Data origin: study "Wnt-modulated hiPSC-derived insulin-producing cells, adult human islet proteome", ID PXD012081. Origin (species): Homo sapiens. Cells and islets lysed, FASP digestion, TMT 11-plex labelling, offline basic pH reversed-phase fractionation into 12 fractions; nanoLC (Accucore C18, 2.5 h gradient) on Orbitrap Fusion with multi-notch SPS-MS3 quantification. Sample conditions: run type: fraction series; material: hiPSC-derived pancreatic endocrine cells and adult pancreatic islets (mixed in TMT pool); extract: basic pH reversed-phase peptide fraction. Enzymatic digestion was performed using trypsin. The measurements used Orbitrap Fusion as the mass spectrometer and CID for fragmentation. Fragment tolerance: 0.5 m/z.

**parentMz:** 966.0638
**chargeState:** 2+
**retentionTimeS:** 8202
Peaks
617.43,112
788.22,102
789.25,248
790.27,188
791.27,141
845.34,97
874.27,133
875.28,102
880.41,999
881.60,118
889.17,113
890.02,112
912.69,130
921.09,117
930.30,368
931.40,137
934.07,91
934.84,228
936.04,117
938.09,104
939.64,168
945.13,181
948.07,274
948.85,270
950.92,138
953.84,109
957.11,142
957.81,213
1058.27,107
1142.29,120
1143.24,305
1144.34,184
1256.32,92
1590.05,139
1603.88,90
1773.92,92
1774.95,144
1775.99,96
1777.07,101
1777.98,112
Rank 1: [+229.1629]-LSTQEGLVQELQK[+229.1629], 90%
Modifications: a TMT 6/10/11-plex tag on the N-terminus and a TMT 6/10/11-plex tag on K13 | Elemental formula: C79[13C]8H149N19[15N]2O27 | Theoretical neutral mass: 1930.1141 Da | Share of listed intensity explained: 7% | Protein's organism: Homo sapiens
Fragment assignments: {"y3": 617.43, "b5": 788.22, "b6": 845.34, "p-H2O^2": 957.11}